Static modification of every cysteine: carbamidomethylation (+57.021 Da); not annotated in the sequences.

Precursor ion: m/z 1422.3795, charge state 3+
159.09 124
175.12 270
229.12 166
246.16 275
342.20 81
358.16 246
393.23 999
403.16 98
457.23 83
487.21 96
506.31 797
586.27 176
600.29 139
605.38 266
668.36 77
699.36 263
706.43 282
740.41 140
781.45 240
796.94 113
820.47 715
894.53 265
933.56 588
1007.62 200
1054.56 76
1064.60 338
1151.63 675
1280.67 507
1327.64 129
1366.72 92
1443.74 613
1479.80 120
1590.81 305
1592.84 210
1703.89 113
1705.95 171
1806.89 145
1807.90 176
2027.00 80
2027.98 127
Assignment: EEVELPVEK(+42.01)VDIIISEWMGYCLFYESMLNTVIFAR
Chance of being right: 90%
Calculated mass: 4264.0822 Da; Error: +8.1 ppm
Ion assignments:
| m/z | ion |
|---|---|
| 159.09 | W immonium |
| 175.12 | y1 |
| 229.12 | internal EV |
| 246.16 | y2 |
| 342.20 | internal VEL |
| 358.16 | b3 |
| 393.23 | y3 |
| 403.16 | internal SEW |
| 487.21 | b4 |
| 506.31 | y4 |
| 600.29 | b5 |
| 605.38 | y5 |
| 706.43 | y6 |
| 820.47 | y7 |
| 933.56 | y8 |
| 1064.60 | y9 |
| 1151.63 | y10 |
| 1280.67 | y11 |
| 1443.74 | y12 |
| 1590.81 | y13 |
| 1703.89 | y14 |
| 2027.00 | y16 |
| 2027.98 | y16 isotope |

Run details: Sample: Homo sapiens. Acquired with HCD fragmentation.